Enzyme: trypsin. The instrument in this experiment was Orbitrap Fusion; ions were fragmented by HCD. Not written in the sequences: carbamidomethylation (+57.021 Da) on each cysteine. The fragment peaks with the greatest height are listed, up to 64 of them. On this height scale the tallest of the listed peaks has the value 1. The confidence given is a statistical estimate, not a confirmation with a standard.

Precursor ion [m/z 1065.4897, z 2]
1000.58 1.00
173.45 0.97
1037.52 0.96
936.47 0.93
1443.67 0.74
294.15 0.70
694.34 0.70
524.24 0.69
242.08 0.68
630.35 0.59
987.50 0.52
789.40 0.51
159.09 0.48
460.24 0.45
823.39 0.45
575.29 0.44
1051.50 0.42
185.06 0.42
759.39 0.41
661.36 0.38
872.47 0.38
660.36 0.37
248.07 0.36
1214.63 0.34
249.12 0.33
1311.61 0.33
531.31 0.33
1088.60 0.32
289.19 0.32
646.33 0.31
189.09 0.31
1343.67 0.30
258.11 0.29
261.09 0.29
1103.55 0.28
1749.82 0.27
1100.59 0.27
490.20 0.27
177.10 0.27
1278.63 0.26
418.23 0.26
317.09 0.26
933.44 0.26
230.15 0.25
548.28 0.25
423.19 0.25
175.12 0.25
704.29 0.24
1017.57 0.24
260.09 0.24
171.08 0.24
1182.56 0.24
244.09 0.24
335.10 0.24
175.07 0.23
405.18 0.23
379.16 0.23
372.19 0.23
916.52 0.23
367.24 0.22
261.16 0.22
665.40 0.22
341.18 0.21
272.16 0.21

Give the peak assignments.
y2 at 294.15 | y3 at 423.19 | y4 at 524.24 | y6 at 694.34 | y7 at 823.39 | y8 at 936.47 | y9 at 1051.50 | y11 at 1278.63 | b2 at 189.09 | y2-CH4SO at 230.15 | y3-H2O at 405.18 | y4-CH4SO at 460.24 | y6-CH4SO at 630.35 | y7-CH4SO at 759.39 | y8-CH4SO at 872.47 | y9-CH4SO at 987.50 | y10-CH4SO at 1100.59 | y11-CH4SO at 1214.63 | y12-CH4SO at 1343.67 | b2-H2O at 171.08 | b3-H2O at 258.11 | internal-GLT at 272.16 | internal-SSC-H2O at 317.09 | internal-SSC at 335.10

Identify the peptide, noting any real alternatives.
TSSCSSLENLDIEGLTEM(+15.99)K 0.90

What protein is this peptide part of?
Uncharacterized protein (HMPREF0397_1125, D5RD40), residues 48 to 66.

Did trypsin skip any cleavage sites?
It has none.

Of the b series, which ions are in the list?
b2.

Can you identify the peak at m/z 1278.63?
m/z 1278.63 corresponds to y11, i.e. the last 11 residues (NLDIEGLTEMK), charge 1+.